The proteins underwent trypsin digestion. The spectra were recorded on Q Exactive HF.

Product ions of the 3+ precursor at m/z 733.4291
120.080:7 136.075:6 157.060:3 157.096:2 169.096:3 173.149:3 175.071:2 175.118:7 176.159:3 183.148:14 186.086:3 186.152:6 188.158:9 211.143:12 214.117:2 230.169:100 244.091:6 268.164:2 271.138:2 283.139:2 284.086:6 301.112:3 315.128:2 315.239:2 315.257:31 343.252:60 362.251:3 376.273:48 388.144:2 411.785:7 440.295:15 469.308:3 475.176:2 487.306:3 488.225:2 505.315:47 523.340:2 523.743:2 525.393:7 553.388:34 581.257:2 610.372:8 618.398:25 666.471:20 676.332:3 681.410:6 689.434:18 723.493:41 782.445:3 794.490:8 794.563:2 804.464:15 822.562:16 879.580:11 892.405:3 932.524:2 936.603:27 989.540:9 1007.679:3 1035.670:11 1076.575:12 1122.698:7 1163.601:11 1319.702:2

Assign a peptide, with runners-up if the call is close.
[TMT6plex]-IPIIGVGGVSSGQDALEK[TMT6plex], very strong

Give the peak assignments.
cleaved tag 230.17
b1 343.25
y1 376.27
y2 505.32
b5 723.49
b3 553.39
a1 315.26
b8 936.60
y3 618.40
b4 666.47
y4 689.43
b6 822.56
y5 804.46
PI-CO internal 183.15
PI internal 211.14
y8 1076.58
b9 1035.67
b7 879.58
y9 1163.60
y7 989.54
a3 525.39
b10 1122.70
QD internal 244.09
GQ internal 186.09
y2-H2O 487.31
GQD internal 301.11
SS-H2O internal 157.06
a9 1007.68
y6 932.52
QDA internal 315.13
y11 1319.70
GV internal 157.10
a6 794.56
GVG internal 214.12
SGQD internal 388.14
SS internal 175.07
GVGG internal 271.14

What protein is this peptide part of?
Dihydroorotate dehydrogenase (quinone), mitochondrial (Dhodh, O35435, Mus musculus), residues 327 to 344; it is shared, with other genes numbering 1.